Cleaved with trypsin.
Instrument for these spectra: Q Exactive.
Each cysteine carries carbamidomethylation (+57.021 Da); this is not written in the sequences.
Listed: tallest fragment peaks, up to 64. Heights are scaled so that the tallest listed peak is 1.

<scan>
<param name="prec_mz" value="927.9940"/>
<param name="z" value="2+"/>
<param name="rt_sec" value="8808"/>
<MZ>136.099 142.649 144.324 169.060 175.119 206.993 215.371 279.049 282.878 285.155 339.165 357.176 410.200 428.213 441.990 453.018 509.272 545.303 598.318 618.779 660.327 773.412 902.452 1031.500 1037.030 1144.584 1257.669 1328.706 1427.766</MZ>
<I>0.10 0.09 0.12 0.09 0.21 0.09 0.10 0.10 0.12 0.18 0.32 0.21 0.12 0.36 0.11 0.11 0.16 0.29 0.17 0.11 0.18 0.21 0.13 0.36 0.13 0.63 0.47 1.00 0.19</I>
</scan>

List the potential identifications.
ELNAVALLEELDEAAVR
Confidence: confident
Other candidates: none close

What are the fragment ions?
y12 1328.706
y10 1144.584
y11 1257.669
y9 1031.500
b4 428.213
b3-H2O 339.165
y5 545.303
y7 773.412
y1 175.119
b3 357.176
y13 1427.766
y6 660.327
internal-NAV 285.155
b6 598.318
b5-H2O 509.272
y8 902.452
b4-H2O 410.200

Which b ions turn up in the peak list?
b3, b4 and b6.

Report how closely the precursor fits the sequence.
Theoretical m/z 927.9940; mass error 0.0 ppm.

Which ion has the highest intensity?
The peak at m/z 1328.706 comes from y12, that is, the last 12 residues (ALLEELDEAAVR), charge 1+.